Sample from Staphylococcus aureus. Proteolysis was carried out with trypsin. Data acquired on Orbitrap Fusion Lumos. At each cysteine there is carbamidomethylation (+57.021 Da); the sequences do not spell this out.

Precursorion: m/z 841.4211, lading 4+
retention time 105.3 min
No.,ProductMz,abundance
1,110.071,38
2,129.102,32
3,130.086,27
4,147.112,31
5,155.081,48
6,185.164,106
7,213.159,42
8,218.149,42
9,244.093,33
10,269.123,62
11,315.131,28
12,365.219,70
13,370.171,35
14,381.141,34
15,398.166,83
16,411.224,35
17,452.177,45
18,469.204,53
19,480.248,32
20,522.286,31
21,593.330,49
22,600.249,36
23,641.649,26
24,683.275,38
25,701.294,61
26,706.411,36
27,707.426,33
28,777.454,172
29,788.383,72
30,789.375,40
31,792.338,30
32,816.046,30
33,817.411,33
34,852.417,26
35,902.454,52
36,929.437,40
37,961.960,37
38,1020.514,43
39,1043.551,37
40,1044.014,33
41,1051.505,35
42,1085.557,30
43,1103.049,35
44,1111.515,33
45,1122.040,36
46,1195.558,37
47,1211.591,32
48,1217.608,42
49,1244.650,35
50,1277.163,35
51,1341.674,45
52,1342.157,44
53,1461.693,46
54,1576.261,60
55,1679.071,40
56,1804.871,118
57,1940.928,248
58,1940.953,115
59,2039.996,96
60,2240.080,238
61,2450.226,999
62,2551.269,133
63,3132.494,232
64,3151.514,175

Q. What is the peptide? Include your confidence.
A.
1) VIPGNEAMTPIAEVHTEISESDHQAILDFAK | high, 99%

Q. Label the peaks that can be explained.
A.
mz,ion
110.071,H immonium
129.102,y1-H2O
130.086,y1-NH3
147.112,y1
155.081,internal PG
185.164,a2
213.159,b2
218.149,y2
244.093,internal NE
269.123,internal PGN
315.131,internal NEA
365.219,y3
398.166,internal PGNE
411.224,internal PIAE
469.204,internal PGNEA
480.248,y4
593.330,y5
600.249,internal PGNEAM
706.411,y6
777.454,y7
788.383,y29^4
817.411,y22^3
902.454,y16^2
961.960,y17-H2O^2
1020.514,y18^2
1051.505,b20-NH3^2
1244.650,y11
1341.674,y24^2
1940.928,y17
2039.996,y18
2240.080,y20
2450.226,y22
2551.269,y23
3132.494,y29-H2O